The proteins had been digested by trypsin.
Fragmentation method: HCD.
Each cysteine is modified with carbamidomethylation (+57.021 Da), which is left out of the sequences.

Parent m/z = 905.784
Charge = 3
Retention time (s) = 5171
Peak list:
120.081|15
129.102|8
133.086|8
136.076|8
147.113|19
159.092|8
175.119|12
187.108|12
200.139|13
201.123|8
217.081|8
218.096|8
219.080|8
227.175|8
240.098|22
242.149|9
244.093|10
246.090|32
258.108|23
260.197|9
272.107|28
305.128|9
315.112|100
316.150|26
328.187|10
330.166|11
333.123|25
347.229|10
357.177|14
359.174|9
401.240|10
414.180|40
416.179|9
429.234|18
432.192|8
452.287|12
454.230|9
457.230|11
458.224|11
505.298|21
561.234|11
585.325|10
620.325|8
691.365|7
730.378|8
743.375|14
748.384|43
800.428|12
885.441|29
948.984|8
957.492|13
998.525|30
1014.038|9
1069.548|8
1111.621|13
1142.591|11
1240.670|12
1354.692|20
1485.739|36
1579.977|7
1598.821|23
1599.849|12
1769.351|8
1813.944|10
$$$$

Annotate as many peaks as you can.
147.113 y1, 260.197 y2, 347.229 y3, 505.298 y5, 620.325 y6, 691.365 y7, 748.384 y8, 885.441 y9, 998.525 y10, 1111.621 y11, 1354.692 y13, 1485.739 y14, 743.375 y14^2, 1598.821 y15, 957.492 y18^2, 1014.038 y19^2, 246.090 b2, 333.123 b3, 432.192 b4, 561.234 b5, 129.102 y1-18, 730.378 y8-18, 1069.548 y20-17^2, 315.112 b3-18, 414.180 b4-18, 218.096 a2, 305.128 a3, 187.108 internal SV, 201.123 internal SI, 217.081 internal TD, 219.080 internal MS, 227.175 internal IL, 240.098 internal EQ-18, 242.149 internal QL, 244.093 internal NE, 258.108 internal EQ, 316.150 internal SVE, 328.187 internal DVL, 330.166 internal LTD, 357.177 internal VEQ, 359.174 internal LMN, 429.234 internal LTDV, 458.224 internal QLTD

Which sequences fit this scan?
[Carbamyl]-AMSVEQLTDVLMNEILHGADGTSIK, 0.99